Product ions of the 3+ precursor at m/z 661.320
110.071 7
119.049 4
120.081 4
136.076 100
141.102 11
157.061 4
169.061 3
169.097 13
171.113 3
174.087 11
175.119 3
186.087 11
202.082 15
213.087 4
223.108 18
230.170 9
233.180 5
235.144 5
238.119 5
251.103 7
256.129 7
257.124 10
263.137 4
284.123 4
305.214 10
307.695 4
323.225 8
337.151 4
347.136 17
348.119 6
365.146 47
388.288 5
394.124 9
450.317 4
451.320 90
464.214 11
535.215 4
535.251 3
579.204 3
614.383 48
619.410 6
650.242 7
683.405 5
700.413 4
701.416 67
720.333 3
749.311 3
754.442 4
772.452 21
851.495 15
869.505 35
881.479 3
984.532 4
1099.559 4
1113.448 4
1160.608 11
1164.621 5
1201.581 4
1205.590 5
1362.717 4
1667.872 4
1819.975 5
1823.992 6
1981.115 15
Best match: NSYVAGQYDDPASYK[TMTpro]
Assignment confidence: confident
Formula: C82[13C]7H129N19[15N]2O30; Theoretical neutral mass: 1980.9390 Da; Backbone bonds with an ion: 12 of 14; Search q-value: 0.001; From protein: Glucose-6-phosphate 1-dehydrogenase (G6pdx, P05370); Organism: Rattus norvegicus; Neutral mass: 1980.938 Da; Stretches of unproven order: N1-S2, G6-Q7
Ion assignments: y1 +K[TMTpro] = 451.320 | y2 +Y = 614.383 | y2^2 = 307.695 | y3 +S = 701.416 | y4 +A = 772.452 | y5 +P = 869.505 | y6 +D = 984.532 | y7 +D = 1099.559 | b2 +NS = 202.082 | b3 +Y = 365.146 | b4 +V = 464.214 | b5 +A = 535.251 | b7 +GQ = 720.333 | b10 +YDD = 1113.448 | y3-18 = 683.405 | y4-18 = 754.442 | y5-18 = 851.495 | b3-18 = 347.136 | b3-17 = 348.119 | a2 = 174.087 | a3 = 337.151 | internal-PA-28 = 141.102 | internal-PA = 169.097 | internal-VA = 171.113 | internal-GQ = 186.087 | internal-DP = 213.087 | internal-SY-28 = 223.108 | internal-YV-28 = 235.144 | internal-PAS-18 = 238.119 | internal-SY = 251.103 | internal-PAS = 256.129 | internal-AGQ = 257.124 | internal-YV = 263.137 | internal-DPA = 284.123 | internal-YDD = 394.124 | imm. Y = 136.076 | tag ion = 305.214

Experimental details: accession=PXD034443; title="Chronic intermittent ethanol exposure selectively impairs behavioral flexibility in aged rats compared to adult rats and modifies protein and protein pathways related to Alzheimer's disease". The biological material was derived from Rattus norvegicus. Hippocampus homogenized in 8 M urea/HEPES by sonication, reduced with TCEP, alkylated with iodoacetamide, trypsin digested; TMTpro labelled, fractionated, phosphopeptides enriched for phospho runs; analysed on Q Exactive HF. Sample details: material: hippocampus; time: aged (70 weeks old at start); tmt mix: ethanol gavage and water gavage rats; fraction: 10. enzyme=trypsin. The spectra were recorded on Q Exactive HF.